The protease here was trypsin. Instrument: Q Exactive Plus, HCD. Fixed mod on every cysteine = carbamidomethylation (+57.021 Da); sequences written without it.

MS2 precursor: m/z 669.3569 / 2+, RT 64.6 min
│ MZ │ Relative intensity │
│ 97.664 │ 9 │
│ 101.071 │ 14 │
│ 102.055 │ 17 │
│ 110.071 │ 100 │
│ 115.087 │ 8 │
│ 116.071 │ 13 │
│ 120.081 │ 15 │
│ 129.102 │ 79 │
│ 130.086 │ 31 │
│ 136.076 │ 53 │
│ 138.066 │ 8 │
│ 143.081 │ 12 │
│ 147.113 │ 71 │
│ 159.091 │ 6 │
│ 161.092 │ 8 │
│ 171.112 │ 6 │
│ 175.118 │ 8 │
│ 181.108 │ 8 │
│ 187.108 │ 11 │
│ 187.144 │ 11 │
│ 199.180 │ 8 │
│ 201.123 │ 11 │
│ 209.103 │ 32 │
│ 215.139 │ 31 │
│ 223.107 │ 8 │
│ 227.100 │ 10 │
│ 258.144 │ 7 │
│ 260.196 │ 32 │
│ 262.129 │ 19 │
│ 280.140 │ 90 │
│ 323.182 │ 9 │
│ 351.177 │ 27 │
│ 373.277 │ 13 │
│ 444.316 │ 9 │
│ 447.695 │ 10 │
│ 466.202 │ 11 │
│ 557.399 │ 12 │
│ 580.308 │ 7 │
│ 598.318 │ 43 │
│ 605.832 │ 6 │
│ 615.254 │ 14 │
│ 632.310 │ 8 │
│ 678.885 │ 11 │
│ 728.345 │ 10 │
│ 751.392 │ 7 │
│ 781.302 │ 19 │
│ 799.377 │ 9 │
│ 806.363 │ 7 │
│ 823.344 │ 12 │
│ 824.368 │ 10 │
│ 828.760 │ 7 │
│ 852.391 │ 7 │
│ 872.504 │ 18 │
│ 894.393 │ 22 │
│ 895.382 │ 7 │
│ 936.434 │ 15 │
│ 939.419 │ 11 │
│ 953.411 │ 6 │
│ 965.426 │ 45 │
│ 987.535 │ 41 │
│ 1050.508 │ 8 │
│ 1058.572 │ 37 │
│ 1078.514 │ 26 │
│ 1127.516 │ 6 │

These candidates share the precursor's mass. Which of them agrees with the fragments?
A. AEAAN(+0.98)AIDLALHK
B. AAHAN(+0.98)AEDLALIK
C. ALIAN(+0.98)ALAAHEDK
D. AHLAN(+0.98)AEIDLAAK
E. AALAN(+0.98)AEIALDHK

Select B (AAHAN(+0.98)AEDLALIK).

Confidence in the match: 0.99
Marked peaks:
m/z 147.113: y1 +K
m/z 260.196: y2 +I
m/z 373.277: y3 +L
m/z 444.316: y4 +A
m/z 557.399: y5 +L
m/z 872.504: y8 +AED
m/z 987.535: y9 +N(+0.98)
m/z 1058.572: y10 +A
m/z 598.318: y11^2+ +H
m/z 143.081: b2 +AA
m/z 280.140: b3 +H
m/z 351.177: b4 +A
m/z 466.202: b5 +N(+0.98)
m/z 781.302: b8 +AED
m/z 894.393: b9 +L
m/z 447.695: b9^2+
m/z 965.426: b10 +A
m/z 1078.514: b11 +L
m/z 129.102: y1-H2O
m/z 130.086: y1-NH3
m/z 262.129: b3-H2O
m/z 115.087: a2
m/z 323.182: a4
m/z 181.108: AH-CO internal
m/z 209.103: AH internal
m/z 102.055: imm. E
m/z 110.071: imm. H